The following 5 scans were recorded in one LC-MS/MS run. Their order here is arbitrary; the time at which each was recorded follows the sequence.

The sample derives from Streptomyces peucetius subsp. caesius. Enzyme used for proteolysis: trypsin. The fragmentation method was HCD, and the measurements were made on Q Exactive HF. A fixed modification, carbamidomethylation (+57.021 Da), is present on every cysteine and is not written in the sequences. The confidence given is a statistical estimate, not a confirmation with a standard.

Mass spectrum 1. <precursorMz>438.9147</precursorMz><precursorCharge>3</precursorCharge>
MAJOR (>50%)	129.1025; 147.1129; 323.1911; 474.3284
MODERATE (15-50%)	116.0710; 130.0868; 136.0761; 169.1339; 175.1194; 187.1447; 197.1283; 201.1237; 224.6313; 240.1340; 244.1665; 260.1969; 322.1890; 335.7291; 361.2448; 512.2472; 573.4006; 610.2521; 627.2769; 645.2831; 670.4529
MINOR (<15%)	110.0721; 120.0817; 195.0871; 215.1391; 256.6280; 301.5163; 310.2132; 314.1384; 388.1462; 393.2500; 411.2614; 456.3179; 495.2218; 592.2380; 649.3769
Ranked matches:
* EKTGNDPVITLK (0.99)
Peak identities:
| m/z | ion |
|---|---|
| 129.1025 | y1-H2O+ |
| 130.0868 | y1-NH3+ |
| 147.1129 | y1+ |
| 169.1339 | internal PV-CO |
| 187.1447 | internal IT-CO |
| 197.1283 | internal PV |
| 215.1391 | internal IT |
| 240.1340 | b2-H2O+ |
| 256.6280 | b5-H2O++ |
| 260.1969 | y2+ |
| 310.2132 | internal PVI |
| 314.1384 | b6-H2O++ |
| 335.7291 | y6++ |
| 361.2448 | y3+ |
| 388.1462 | internal TGND |
| 411.2614 | internal PVIT |
| 456.3179 | y4-H2O+ |
| 474.3284 | y4+ |
| 512.2472 | b5-H2O+ |
| 573.4006 | y5+ |
| 627.2769 | b6-H2O+ |
| 645.2831 | b6+ |
| 670.4529 | y6+ |
RT (min): 31.0

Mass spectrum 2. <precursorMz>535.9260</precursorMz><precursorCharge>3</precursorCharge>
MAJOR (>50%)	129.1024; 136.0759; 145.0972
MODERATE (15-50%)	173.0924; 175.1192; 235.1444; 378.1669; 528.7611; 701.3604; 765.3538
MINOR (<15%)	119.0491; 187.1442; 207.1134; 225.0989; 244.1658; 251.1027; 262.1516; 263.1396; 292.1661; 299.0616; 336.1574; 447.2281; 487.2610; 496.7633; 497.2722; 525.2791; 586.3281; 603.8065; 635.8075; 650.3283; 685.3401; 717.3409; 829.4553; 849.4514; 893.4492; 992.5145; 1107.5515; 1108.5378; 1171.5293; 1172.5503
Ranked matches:
* TAYVDYKDTNM[Oxidation]LR (0.99)
Peak identities:
| m/z | ion |
|---|---|
| 136.0759 | Imm-Y |
| 145.0972 | a2+ |
| 173.0924 | b2+ |
| 175.1192 | y1+ |
| 235.1444 | internal YV-CO |
| 263.1396 | internal YV |
| 292.1661 | internal YK |
| 336.1574 | b3+ |
| 378.1669 | internal YVD |
| 447.2281 | y7++ |
| 496.7633 | y8-CH4SO++ |
| 528.7611 | y8++ |
| 586.3281 | y5-CH4SO+ |
| 603.8065 | y10-CH4SO++ |
| 635.8075 | y10++ |
| 650.3283 | y5+ |
| 685.3401 | y11-CH4SO++ |
| 701.3604 | y6-CH4SO+ |
| 717.3409 | y11++ |
| 765.3538 | y6+ |
| 829.4553 | y7-CH4SO+ |
| 893.4492 | y7+ |
| 992.5145 | y8-CH4SO+ |
| 1171.5293 | b10+ |
RT (min): 29.9

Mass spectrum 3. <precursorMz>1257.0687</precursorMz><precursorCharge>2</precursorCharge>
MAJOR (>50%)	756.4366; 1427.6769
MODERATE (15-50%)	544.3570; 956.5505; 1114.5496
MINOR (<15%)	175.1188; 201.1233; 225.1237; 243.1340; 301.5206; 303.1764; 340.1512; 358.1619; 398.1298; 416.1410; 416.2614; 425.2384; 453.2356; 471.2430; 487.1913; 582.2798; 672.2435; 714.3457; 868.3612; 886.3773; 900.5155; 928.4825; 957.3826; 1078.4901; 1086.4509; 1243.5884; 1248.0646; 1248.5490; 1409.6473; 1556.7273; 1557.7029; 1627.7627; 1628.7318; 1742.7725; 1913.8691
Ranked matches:
* ELDIEGNDAEPSEGEGDPDKIQR (0.99)
Peak identities:
| m/z | ion |
|---|---|
| 175.1188 | y1+ |
| 225.1237 | b2-H2O+ |
| 243.1340 | b2+ |
| 303.1764 | y2+ |
| 340.1512 | b3-H2O+ |
| 358.1619 | b3+ |
| 416.1410 | internal EGND |
| 416.2614 | y3+ |
| 453.2356 | b4-H2O+ |
| 471.2430 | b4+ |
| 544.3570 | y4+ |
| 582.2798 | b5-H2O+ |
| 714.3457 | y13++ |
| 756.4366 | y6+ |
| 868.3612 | b8-H2O+ |
| 886.3773 | b8+ |
| 928.4825 | y8+ |
| 1078.4901 | y20++ |
| 1086.4509 | b10+ |
| 1114.5496 | y10+ |
| 1243.5884 | y11+ |
| 1248.0646 | precursor-H2O++ |
| 1248.5490 | precursor-NH3++ |
| 1409.6473 | y13-H2O+ |
| 1427.6769 | y13+ |
| 1556.7273 | y14+ |
| 1627.7627 | y15+ |
| 1742.7725 | y16+ |
| 1913.8691 | y18+ |
RT (min): 33.5

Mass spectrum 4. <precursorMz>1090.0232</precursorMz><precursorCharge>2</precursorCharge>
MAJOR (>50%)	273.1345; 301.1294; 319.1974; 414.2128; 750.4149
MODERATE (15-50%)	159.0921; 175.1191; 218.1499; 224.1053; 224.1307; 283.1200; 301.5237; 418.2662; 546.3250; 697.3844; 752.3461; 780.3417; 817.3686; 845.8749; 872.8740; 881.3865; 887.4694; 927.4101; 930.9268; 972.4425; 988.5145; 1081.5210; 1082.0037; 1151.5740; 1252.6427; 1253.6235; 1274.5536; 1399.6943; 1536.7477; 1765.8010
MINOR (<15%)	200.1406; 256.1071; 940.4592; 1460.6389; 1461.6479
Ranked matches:
* NWINDHFTYTHGFGAVTAK (0.99)
Peak identities:
| m/z | ion |
|---|---|
| 159.0921 | Imm-W |
| 200.1406 | y2-H2O+ |
| 218.1499 | y2+ |
| 273.1345 | a2+ |
| 283.1200 | b2-H2O+ |
| 301.1294 | b2+ |
| 319.1974 | y3+ |
| 414.2128 | b3+ |
| 418.2662 | y4+ |
| 546.3250 | y6+ |
| 750.4149 | y8+ |
| 752.3461 | a6+ |
| 780.3417 | b6+ |
| 817.3686 | b13++ |
| 845.8749 | b14++ |
| 872.8740 | b15-NH3++ |
| 881.3865 | b15++ |
| 887.4694 | y9+ |
| 927.4101 | b7+ |
| 930.9268 | b16++ |
| 972.4425 | b17-H2O++ |
| 988.5145 | y10+ |
| 1151.5740 | y11+ |
| 1252.6427 | y12+ |
| 1274.5536 | b10-H2O+ |
| 1399.6943 | y13+ |
| 1536.7477 | y14+ |
RT (min): 48.7

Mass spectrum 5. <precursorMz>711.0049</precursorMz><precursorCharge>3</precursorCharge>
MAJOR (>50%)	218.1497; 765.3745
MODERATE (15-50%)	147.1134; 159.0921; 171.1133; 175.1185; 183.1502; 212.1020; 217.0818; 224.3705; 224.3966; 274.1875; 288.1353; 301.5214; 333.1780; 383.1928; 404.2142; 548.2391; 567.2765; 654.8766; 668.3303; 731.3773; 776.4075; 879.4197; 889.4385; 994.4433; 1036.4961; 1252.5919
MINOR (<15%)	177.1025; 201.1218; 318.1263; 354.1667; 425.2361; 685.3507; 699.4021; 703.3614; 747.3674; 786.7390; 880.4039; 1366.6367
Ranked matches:
* KVTESWTGFTDNPTYADAK (0.99)
Peak identities:
| m/z | ion |
|---|---|
| 147.1134 | y1+ |
| 159.0921 | Imm-W |
| 201.1218 | y2-NH3+ |
| 212.1020 | internal NP |
| 217.0818 | internal ES |
| 218.1497 | y2+ |
| 288.1353 | internal WT |
| 333.1780 | y3+ |
| 383.1928 | y7++ |
| 404.2142 | y4+ |
| 548.2391 | internal PTYAD |
| 567.2765 | y5+ |
| 668.3303 | y6+ |
| 731.3773 | b6+ |
| 747.3674 | y7-H2O+ |
| 765.3745 | y7+ |
| 879.4197 | y8+ |
| 889.4385 | b8+ |
| 994.4433 | y9+ |
| 1036.4961 | b9+ |
| 1252.5919 | b11+ |
| 1366.6367 | b12+ |
RT (min): 41.4